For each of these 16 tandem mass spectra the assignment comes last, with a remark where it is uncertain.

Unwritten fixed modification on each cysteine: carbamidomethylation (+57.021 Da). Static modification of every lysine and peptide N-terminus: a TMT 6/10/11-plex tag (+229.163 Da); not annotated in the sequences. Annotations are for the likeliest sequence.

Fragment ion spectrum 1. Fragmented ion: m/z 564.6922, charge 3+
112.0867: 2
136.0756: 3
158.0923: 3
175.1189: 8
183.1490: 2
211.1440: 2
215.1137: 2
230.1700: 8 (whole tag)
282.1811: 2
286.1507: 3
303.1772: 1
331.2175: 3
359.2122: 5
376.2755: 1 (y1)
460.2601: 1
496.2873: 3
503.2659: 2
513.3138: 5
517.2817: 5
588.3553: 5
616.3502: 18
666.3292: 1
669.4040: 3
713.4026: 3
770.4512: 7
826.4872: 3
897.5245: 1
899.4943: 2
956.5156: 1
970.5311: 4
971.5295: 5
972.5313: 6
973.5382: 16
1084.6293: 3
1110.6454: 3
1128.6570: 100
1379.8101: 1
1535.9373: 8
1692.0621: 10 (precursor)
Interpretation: SNVGTAISKK
Confidence: 50%

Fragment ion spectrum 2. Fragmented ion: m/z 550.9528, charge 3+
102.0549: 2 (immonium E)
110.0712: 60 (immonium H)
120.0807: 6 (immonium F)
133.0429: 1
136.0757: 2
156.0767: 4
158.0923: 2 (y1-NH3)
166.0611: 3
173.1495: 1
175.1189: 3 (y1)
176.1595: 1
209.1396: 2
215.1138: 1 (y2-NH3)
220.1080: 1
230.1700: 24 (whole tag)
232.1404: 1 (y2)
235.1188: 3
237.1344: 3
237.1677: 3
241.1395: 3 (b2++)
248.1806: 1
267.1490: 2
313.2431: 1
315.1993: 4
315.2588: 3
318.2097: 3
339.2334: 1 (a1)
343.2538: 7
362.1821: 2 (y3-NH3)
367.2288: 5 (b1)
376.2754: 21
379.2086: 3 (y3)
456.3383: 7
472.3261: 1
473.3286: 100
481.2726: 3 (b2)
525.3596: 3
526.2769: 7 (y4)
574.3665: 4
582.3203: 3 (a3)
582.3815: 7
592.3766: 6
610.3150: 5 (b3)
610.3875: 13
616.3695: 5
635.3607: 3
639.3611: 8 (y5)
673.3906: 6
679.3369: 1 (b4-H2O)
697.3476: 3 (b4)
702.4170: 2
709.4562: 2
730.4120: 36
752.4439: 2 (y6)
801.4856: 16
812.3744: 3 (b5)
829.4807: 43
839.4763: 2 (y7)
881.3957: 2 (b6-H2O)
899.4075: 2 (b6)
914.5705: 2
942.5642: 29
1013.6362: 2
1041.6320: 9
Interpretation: HNESN(+0.98)SILFFGR
Confidence: 99%
PTMs: deamidation on N5
Chemical formula: C71[13C]4H112N19[15N]O22
Precursor mass error: +0.1 ppm
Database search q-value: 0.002
Source protein: Serpin B13 (SERPINB13, Q9UIV8)

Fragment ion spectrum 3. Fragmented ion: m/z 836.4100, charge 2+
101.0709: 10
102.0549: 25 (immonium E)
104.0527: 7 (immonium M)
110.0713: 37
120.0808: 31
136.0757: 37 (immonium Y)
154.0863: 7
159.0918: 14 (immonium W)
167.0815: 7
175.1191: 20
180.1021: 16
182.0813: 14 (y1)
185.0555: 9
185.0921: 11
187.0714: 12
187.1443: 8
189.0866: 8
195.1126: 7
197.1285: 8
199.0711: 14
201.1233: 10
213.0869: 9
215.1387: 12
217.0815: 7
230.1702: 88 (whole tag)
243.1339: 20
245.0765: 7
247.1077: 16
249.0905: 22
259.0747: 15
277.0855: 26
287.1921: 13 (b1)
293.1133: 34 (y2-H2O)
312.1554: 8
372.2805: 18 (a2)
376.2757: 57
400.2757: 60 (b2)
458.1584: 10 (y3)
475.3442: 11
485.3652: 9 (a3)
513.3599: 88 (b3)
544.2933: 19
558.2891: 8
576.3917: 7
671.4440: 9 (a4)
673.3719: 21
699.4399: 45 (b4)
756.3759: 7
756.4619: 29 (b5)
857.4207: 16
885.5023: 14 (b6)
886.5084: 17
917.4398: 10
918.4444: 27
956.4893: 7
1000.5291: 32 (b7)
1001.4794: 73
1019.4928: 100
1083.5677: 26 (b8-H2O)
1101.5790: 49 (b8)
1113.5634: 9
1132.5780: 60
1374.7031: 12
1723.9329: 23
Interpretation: GIIWGEDTLM(+15.99)EY
Confidence: 99%
PTMs: oxidation on M10
Chemical formula: C73[13C]4H115N14[15N]O24S
Precursor mass error: -0.6 ppm
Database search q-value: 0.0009
Source protein: Cytochrome c (CYCS, P99999)

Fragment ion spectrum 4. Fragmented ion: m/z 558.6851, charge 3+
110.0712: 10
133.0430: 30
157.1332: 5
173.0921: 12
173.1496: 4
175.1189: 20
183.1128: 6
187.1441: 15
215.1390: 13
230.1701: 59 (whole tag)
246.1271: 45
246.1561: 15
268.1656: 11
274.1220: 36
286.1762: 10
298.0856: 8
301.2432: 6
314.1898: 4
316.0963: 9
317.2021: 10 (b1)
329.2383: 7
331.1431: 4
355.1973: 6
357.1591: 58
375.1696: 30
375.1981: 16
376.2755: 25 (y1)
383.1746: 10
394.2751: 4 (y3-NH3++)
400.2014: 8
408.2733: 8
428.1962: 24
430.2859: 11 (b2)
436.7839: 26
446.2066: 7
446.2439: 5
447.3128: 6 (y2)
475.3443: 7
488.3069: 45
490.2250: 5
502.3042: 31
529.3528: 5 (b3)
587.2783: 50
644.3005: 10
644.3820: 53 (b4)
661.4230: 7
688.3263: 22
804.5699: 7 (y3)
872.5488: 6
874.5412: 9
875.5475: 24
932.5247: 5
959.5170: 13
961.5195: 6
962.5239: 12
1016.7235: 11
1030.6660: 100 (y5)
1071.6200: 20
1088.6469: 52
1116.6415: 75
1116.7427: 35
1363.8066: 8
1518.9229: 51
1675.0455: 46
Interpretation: SLVDPEKAK
Confidence: 99%
PTMs: only the fixed ones
Chemical formula: C67[13C]12H135N14[15N]3O21
Precursor mass error: +0.2 ppm
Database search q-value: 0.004
Source protein: Signal recognition particle subunit SRP72 (SRP72, O76094)

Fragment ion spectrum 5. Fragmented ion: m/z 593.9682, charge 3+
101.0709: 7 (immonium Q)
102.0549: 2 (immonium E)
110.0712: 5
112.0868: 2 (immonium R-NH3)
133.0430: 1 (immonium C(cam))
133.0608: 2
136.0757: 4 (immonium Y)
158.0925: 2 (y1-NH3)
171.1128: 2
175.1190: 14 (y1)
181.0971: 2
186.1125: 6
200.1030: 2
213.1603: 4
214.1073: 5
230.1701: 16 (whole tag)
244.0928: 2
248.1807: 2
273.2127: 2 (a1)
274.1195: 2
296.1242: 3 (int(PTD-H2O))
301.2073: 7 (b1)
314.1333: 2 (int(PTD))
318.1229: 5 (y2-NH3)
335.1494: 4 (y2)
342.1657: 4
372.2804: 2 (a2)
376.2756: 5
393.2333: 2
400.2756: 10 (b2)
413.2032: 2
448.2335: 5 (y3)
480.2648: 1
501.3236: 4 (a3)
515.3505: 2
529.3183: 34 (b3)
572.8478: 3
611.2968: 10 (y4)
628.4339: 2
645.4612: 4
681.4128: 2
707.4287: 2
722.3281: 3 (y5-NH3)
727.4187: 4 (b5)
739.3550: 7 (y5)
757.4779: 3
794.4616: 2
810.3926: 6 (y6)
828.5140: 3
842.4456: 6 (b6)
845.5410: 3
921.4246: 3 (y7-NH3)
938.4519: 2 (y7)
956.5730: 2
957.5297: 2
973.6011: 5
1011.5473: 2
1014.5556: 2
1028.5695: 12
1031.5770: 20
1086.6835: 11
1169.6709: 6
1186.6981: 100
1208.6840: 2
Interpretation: AVEPTDQAQYLCR
Confidence: 99%
PTMs: only the fixed ones
Chemical formula: C73[13C]4H123N20[15N]O25S
Precursor mass error: +0.2 ppm
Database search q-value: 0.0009
Source protein: Basement membrane-specific heparan sulfate proteoglycan core protein (HSPG2, P98160)

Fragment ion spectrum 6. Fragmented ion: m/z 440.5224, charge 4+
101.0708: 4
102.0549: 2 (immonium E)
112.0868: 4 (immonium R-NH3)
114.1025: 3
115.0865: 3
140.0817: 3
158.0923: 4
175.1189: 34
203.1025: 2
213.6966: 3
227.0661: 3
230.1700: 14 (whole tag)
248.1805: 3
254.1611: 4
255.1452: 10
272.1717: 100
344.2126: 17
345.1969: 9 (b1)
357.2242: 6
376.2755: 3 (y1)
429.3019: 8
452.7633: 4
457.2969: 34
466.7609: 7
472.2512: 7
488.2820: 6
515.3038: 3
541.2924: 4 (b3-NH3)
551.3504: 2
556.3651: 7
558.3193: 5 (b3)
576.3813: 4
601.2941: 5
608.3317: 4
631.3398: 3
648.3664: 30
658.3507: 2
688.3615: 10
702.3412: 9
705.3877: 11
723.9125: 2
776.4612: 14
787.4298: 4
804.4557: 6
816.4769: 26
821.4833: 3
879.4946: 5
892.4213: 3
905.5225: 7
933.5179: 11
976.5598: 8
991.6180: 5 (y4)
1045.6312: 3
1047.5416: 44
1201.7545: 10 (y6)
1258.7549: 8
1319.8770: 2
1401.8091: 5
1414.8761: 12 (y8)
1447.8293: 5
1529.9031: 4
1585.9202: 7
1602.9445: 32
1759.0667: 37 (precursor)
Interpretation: N(+0.98)GRPLKEEK
Confidence: 35%

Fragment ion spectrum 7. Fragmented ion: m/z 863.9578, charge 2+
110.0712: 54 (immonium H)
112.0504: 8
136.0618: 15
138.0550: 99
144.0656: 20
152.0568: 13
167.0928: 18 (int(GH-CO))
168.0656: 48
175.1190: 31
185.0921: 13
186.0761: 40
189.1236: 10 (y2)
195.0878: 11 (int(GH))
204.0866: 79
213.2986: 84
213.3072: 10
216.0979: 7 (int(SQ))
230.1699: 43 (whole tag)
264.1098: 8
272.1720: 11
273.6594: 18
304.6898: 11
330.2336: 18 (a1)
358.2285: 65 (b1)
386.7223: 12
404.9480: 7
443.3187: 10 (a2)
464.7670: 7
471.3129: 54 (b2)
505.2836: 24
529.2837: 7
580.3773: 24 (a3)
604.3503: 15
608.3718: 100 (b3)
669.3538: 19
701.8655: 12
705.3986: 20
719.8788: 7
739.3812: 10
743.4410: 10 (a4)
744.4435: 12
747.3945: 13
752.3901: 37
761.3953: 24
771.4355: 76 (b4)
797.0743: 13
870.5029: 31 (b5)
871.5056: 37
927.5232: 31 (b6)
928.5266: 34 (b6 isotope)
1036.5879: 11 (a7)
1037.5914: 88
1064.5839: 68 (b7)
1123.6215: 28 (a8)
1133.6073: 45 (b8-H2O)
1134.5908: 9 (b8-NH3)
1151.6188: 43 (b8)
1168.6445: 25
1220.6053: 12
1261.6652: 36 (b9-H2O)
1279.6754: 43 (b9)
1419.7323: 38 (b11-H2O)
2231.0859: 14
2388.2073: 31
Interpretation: QLHYVGHSQGTTIG
Confidence: 99%
PTMs: only the fixed ones
Chemical formula: C73[13C]4H120N21[15N]O23
Precursor mass error: +0.5 ppm
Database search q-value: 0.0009
Source protein: Gastric triacylglycerol lipase (LIPF, P07098)

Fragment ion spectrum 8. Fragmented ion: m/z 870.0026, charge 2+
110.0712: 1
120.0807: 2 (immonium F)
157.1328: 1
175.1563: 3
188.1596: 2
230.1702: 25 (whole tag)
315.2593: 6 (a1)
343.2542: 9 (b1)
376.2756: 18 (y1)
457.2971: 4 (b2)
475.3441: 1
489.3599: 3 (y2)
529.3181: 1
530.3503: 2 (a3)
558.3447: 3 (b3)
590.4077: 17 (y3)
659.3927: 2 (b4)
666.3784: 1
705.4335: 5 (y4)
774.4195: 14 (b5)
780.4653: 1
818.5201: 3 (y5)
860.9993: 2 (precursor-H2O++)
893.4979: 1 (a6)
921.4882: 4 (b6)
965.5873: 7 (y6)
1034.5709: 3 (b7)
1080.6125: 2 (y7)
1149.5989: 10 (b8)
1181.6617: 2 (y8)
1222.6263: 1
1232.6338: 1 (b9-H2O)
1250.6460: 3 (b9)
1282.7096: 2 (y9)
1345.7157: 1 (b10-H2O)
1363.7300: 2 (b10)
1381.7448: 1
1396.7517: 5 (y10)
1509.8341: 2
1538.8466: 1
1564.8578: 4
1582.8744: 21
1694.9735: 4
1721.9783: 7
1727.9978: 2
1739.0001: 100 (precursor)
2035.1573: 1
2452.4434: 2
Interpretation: LNTTDFLDTIK
Confidence: 99%
PTMs: only the fixed ones
Chemical formula: C73[13C]8H133N15[15N]2O24
Precursor mass error: -0.7 ppm
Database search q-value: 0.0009
Source protein: Isocitrate dehydrogenase [NADP], mitochondrial (IDH2, P48735)

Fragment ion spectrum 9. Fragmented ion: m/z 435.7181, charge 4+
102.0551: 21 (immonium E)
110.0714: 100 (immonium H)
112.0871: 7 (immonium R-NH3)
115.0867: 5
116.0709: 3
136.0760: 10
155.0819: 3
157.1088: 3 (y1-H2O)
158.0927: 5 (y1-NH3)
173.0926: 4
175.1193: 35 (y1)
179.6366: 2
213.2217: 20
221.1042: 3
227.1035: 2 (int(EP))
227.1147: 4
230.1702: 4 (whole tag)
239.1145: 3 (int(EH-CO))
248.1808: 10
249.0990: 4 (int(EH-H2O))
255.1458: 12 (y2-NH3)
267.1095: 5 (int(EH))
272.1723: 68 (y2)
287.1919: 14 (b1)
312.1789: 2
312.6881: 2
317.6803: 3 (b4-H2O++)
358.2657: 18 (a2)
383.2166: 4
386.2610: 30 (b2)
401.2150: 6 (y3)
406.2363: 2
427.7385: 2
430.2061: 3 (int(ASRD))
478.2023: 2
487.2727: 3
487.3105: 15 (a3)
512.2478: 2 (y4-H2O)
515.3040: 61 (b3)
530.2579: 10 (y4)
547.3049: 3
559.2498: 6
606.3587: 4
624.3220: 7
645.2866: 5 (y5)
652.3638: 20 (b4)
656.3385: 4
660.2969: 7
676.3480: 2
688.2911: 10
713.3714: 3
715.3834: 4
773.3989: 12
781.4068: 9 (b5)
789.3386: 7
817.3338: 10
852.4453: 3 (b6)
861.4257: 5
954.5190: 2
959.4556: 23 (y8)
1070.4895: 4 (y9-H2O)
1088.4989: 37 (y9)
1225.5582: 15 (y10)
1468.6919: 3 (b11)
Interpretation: GVEHEASRDEEPR
Confidence: 99%
PTMs: only the fixed ones
Chemical formula: C68[13C]4H115N22[15N]O27
Precursor mass error: -0.2 ppm
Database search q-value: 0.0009
Source protein: Ly6/PLAUR domain-containing protein 3 (LYPD3, O95274)

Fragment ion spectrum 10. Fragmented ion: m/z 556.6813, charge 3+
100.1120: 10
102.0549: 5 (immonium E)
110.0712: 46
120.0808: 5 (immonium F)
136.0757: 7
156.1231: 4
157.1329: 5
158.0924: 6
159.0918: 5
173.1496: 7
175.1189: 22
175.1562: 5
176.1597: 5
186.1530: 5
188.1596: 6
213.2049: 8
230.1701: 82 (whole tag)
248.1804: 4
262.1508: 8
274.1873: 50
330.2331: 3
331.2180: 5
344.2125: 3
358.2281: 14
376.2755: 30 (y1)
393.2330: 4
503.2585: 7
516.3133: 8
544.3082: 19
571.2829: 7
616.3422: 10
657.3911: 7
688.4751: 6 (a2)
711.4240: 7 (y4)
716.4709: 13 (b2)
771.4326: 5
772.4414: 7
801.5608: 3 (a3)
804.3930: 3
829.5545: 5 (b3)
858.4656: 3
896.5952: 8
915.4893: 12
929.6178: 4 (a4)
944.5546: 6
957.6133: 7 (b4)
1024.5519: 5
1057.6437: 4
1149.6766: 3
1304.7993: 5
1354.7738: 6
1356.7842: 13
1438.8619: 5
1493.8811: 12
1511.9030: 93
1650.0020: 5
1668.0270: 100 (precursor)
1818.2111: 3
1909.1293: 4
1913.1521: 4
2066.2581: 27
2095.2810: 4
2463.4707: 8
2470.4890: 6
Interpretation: KELQSTFK
Confidence: 50%

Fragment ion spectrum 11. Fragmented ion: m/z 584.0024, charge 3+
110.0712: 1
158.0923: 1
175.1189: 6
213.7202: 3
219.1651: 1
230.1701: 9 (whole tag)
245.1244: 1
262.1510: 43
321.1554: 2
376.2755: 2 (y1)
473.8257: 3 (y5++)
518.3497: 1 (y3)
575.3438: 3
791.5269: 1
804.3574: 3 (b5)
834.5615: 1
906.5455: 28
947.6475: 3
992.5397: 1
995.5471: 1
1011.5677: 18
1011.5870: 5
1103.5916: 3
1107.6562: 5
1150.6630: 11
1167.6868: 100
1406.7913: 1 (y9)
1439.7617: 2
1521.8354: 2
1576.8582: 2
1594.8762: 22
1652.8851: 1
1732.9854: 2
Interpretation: NSEEDAKAAK
Confidence: 70%

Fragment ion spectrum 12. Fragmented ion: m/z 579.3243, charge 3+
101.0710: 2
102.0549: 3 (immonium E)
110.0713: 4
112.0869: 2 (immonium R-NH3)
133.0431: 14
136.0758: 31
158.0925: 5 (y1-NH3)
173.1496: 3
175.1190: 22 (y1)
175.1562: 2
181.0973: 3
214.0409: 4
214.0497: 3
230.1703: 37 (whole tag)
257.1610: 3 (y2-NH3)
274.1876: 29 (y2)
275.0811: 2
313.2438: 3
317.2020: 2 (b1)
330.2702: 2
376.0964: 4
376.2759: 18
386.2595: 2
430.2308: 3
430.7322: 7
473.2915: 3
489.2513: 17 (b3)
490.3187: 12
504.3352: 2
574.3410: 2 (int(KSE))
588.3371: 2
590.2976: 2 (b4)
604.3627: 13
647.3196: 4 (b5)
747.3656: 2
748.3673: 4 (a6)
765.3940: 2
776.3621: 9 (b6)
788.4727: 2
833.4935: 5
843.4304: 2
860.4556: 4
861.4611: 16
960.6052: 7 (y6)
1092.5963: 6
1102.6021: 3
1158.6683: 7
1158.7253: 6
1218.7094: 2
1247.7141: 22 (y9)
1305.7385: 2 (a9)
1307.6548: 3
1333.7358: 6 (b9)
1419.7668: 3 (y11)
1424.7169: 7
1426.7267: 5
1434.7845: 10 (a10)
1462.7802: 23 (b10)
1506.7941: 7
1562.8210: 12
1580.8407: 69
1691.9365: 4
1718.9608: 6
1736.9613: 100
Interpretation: SGDTGEIKSEVR
Confidence: 99%
PTMs: only the fixed ones
Chemical formula: C67[13C]8H128N18[15N]2O26
Precursor mass error: -0.4 ppm
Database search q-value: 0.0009
Source protein: RuvB-like 2 (RUVBL2, Q9Y230)

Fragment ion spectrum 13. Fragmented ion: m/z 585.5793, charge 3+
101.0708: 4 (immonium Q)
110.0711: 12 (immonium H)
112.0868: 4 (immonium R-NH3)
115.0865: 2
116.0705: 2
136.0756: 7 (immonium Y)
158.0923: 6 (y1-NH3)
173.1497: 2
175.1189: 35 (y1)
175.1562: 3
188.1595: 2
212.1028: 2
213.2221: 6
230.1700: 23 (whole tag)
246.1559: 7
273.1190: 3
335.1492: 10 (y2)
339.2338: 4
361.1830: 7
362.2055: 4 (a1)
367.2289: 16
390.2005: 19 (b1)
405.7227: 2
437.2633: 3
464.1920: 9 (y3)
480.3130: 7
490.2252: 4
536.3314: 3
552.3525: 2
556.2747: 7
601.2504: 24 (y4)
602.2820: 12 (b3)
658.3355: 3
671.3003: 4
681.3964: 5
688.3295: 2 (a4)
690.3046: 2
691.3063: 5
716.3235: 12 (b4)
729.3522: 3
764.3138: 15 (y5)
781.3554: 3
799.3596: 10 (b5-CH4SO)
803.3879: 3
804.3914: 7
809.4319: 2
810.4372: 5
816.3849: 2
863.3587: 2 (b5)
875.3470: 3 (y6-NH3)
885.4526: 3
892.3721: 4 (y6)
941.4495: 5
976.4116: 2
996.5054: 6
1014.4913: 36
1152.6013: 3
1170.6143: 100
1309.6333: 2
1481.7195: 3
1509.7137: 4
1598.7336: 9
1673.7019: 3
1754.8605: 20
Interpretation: CPN(+0.98)NM(+15.99)QYHECR
Confidence: 95%
PTMs: deamidation on N3 and oxidation on M5
Chemical formula: C67[13C]4H108N21[15N]O24S3
Precursor mass error: -0.7 ppm
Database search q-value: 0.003
Source protein: Mucin-5AC (MUC5AC, P98088)

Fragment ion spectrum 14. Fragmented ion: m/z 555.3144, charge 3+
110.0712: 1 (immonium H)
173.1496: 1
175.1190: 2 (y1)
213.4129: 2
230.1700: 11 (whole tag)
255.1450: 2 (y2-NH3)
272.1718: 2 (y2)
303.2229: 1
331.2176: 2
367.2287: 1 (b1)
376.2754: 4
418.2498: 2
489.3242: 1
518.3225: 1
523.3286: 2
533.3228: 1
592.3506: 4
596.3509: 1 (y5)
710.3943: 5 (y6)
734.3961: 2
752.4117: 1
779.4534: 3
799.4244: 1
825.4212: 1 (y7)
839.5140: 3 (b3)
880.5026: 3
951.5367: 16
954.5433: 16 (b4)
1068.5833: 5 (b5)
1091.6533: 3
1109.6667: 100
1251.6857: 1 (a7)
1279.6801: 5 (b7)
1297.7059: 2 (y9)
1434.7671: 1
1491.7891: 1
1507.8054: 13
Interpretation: HKDDNPNLPR
Confidence: 99%
PTMs: only the fixed ones
Chemical formula: C66[13C]8H120N20[15N]2O21
Precursor mass error: +0.4 ppm
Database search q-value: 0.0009
Source protein: Albumin (ALB, P02768)

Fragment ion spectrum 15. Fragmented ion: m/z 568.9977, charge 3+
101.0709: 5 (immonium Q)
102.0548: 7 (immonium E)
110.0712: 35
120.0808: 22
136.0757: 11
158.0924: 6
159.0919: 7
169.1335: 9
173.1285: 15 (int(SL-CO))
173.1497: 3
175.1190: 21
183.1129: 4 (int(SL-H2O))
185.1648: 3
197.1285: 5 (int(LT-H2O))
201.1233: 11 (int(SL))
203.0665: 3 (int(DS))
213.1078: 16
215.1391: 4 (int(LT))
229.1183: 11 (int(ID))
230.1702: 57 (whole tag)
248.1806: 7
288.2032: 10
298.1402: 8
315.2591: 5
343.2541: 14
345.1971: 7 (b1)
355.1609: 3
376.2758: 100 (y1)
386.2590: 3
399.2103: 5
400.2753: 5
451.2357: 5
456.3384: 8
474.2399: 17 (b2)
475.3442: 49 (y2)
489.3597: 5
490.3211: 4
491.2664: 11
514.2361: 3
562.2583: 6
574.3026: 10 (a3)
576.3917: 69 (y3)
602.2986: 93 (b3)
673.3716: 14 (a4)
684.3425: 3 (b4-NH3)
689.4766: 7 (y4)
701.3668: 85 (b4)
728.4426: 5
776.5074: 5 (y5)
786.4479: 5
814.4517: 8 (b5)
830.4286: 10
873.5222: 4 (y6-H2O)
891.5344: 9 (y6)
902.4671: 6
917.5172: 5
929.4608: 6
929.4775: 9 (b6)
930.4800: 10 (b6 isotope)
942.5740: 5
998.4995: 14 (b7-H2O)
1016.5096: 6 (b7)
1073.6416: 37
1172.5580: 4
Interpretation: DEQVIDSLTVK
Confidence: 99%
PTMs: only the fixed ones
Chemical formula: C69[13C]8H131N15[15N]2O25
Precursor mass error: +0.1 ppm
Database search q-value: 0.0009
Source protein: Dolichyl-diphosphooligosaccharide--protein glycosyltransferase subunit 1 (RPN1, P04843)

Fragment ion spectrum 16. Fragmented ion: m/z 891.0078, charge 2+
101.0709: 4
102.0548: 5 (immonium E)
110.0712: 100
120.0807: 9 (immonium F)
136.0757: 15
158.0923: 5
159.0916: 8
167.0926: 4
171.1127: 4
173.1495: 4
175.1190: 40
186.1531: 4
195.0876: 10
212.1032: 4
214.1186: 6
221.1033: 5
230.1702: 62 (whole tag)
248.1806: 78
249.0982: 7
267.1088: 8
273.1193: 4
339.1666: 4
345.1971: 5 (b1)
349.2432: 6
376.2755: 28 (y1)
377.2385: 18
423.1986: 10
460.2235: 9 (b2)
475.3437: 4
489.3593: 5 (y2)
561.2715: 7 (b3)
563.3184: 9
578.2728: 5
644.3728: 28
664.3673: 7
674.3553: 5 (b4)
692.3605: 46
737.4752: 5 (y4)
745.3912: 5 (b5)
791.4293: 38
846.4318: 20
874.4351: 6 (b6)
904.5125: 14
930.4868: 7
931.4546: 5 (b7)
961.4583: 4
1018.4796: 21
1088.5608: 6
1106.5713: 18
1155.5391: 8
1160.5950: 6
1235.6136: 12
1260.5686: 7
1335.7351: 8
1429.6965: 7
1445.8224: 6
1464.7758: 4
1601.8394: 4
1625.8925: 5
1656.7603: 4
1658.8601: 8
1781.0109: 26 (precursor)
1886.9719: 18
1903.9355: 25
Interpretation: DDTIAEGITFIK
Confidence: 90%
PTMs: only the fixed ones
Chemical formula: C75[13C]8H135N15[15N]2O25
Precursor mass error: -0.8 ppm
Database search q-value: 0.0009
Source protein: Thioredoxin domain-containing protein 5 (TXNDC5, Q8NBS9)

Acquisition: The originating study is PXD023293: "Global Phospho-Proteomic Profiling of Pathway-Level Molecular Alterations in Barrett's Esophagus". The specimen is from Homo sapiens. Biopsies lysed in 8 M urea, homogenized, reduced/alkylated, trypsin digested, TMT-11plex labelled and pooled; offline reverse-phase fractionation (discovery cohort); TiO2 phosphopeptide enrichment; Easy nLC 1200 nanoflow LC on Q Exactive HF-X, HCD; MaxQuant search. The peptides come from proteins digested with trypsin. For these measurements the instrument was Q Exactive HF-X. Processing: isotope clusters collapsed and converted to charge 1; other peaks left as measured.